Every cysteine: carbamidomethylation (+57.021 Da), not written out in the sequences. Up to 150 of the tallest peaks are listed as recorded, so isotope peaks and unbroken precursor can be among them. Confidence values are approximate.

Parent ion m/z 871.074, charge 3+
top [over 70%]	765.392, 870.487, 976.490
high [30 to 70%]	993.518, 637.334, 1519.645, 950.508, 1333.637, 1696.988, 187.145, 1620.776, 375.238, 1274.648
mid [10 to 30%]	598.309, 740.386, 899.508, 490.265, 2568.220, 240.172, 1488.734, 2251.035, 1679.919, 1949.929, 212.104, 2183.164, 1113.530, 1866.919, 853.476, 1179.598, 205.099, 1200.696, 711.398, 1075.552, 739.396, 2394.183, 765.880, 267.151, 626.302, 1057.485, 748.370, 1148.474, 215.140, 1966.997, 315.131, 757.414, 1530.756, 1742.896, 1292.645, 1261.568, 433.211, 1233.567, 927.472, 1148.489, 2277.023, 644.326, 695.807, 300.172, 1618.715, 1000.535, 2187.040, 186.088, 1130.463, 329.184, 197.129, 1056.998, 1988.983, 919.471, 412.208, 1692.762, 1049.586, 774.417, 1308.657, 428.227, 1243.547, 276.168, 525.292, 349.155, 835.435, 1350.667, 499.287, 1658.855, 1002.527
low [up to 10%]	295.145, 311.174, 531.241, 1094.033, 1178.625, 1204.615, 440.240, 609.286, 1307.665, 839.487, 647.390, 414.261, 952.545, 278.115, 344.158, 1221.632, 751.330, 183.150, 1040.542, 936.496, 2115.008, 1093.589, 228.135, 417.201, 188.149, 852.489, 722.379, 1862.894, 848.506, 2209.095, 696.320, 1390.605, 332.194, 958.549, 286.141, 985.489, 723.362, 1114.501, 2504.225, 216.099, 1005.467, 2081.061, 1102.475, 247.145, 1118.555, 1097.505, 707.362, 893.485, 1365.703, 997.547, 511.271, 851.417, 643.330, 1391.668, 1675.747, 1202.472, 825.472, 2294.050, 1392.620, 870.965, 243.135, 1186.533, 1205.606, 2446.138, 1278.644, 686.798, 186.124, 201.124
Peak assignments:
* 276.168 = y2 +TR
* 375.238 = y3 +V
* 490.265 = y4 +D
* 637.334 = y5 +F
* 765.392 = y6 +Q
* 936.496 = y7 +K[Carbamyl]
* 993.518 = y8 +G
* 1221.632 = y10 +EV
* 1350.667 = y11 +E
* 2294.050 = y19
* 205.099 = b2 +FG
* 433.211 = b4 +ID
* 1148.474 = b10
* 1261.568 = b11 +L
* 1390.605 = b12 +E
* 695.807 = b12^2
* 1519.645 = b13 +E
* 1618.715 = b14 +V
* 1675.747 = b15 +G
* 748.370 = y6-17
* 919.471 = y7-17
* 976.490 = y8-17
* 1075.552 = y9-17
* 1333.637 = y11-17
* 2277.023 = y19-17
* 2446.138 = y21-18
* 300.172 = b3-18
* 1130.463 = b10-18
* 1243.547 = b11-18
* 686.798 = b12-18^2
* 1233.567 = a11
* 286.141 = internal GID
Leading candidate: FGIDM[Oxidation]NTDHTLEEVGK[Carbamyl]QFDVTR
Estimated probability: 0.90
Next best: none
Molecular formula: C111H171N31O40S; Theoretical neutral mass: 2610.2020 Da; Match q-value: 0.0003; Species: Enterobacter cloacae; Measured neutral mass: 2610.200 Da; Order not fixed by the main ion series: F1-G2, M5-T10, T21-R22

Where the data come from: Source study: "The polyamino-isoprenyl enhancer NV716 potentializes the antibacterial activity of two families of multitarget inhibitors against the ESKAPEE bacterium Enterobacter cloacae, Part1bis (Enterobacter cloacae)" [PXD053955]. Taxon: Enterobacter cloacae. Sample details: strain: ATCC 23355; material: cell lysate; extract: streptavidin enrichment of click-labelled proteins. The proteins were cleaved with trypsin. Spectra from Q Exactive Plus. Charge deconvolution was applied to those fragments whose charge was readable.